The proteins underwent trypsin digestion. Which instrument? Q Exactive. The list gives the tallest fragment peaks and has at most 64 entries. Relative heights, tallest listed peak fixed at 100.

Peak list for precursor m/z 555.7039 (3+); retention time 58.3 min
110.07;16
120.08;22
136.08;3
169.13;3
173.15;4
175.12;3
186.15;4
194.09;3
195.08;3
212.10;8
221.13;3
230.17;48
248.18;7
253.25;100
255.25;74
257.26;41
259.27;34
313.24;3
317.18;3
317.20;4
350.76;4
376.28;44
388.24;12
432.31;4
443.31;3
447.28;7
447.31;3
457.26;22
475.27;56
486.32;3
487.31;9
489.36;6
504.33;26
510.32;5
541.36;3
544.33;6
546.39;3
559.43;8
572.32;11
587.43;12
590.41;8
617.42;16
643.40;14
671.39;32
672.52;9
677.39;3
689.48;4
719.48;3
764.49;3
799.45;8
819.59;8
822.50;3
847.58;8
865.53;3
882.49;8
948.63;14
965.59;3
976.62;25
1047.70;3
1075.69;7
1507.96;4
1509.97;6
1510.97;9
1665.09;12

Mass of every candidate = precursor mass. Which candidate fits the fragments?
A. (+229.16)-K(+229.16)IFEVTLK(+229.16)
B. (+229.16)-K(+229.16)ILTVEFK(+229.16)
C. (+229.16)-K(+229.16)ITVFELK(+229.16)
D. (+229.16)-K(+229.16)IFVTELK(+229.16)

Answer: A ((+229.16)-K(+229.16)IFEVTLK(+229.16)).

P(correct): 99%
Peak annotations:
  120.08 imm(F)
  230.17 tag ion
  350.76 b2++
  376.28 y1
  489.36 y2
  559.43 a1
  587.43 b1
  590.41 y3
  672.52 a2
  689.48 y4
  819.59 a3
  847.58 b3
  948.63 a4
  965.59 y6
  976.62 b4
  1047.70 a5
  1075.69 b5
  1665.09 precursor